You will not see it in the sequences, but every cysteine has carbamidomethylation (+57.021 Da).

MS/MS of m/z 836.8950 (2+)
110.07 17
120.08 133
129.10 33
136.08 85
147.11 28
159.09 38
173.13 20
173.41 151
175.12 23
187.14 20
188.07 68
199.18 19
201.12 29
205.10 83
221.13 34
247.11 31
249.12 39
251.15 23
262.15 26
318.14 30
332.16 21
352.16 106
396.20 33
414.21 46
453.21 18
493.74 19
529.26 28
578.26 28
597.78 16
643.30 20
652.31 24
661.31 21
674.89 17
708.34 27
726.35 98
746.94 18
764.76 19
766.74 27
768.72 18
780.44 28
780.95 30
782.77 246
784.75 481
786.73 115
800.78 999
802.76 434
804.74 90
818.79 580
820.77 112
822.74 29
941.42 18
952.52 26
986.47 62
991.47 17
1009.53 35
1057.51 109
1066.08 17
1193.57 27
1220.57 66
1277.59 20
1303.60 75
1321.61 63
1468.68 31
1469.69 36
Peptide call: HLYPNTPYAYTFW
Assignment confidence: 0.99
Mods: none
Elemental formula: C84H105N17O20
Calculated monoisotopic mass: 1671.7722 Da
Mass error: +2.0 ppm
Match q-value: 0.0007
Source protein: DNA repair nuclease/redox regulator APEX1 (APEX1, P27695)
Position in protein: 255-267
Precursor neutral mass: 1671.775 Da
Matched peaks: 205.10 -> y_1, 352.16 -> y_2, 453.21 -> y_3, 251.15 -> b_2, 414.21 -> b_3, 726.35 -> b_6, 986.47 -> b_8, 493.74 -> b_8++, 1057.51 -> b_9, 529.26 -> b_9++, 1220.57 -> b_10, 1321.61 -> b_11, 661.31 -> b_11++, 1468.68 -> b_12, 396.20 -> b_3-H2O, 708.34 -> b_6-H2O, 1303.60 -> b_11-H2O, 652.31 -> b_11-H2O++, 332.16 -> internal-PYA, 110.07 -> immonium H, 120.08 -> immonium F, 136.08 -> immonium Y, 159.09 -> immonium W, 1469.69 -> b_12 13C

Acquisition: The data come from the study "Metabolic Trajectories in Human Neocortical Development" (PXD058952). Species: Homo sapiens. Protein digestion was performed with trypsin. Spectra from Orbitrap Fusion, fragmentation method HCD.